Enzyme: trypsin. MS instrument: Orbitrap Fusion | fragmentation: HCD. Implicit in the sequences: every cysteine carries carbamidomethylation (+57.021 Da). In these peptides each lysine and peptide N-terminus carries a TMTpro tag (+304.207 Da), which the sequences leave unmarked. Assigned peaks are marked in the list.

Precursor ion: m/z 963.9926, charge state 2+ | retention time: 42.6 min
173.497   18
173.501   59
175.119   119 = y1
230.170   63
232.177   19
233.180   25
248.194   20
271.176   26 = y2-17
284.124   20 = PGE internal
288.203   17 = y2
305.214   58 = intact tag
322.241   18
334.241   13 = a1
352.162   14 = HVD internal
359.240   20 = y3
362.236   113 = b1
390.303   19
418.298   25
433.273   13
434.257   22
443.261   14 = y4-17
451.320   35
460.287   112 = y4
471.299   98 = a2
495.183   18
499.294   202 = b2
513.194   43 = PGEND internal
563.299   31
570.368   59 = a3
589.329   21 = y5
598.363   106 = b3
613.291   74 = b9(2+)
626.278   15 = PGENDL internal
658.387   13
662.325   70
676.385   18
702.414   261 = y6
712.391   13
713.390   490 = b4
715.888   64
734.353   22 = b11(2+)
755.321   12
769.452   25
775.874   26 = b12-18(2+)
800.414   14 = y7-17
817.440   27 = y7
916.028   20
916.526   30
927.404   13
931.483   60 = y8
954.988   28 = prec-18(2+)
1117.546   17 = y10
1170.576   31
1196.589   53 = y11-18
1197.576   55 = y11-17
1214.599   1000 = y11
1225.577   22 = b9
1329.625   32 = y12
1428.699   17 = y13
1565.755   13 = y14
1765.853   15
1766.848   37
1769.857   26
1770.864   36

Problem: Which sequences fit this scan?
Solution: GHVDPGENDLETALR
Confidence: very strong, 99%
Other candidates: none close

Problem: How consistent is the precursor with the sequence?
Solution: Compared with the calculated m/z (963.9957), the error amounts to -3.2 ppm.

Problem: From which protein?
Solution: Bis(5'-nucleosyl)-tetraphosphatase [asymmetrical] (Nudt2, Q6PEC0), residues 43 to 57.

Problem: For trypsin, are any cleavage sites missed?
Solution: Missed cleavages: none.

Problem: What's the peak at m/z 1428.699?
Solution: mz=1428.699; ion=y13; description=the last 13 residues (VDPGENDLETALR), charge 1+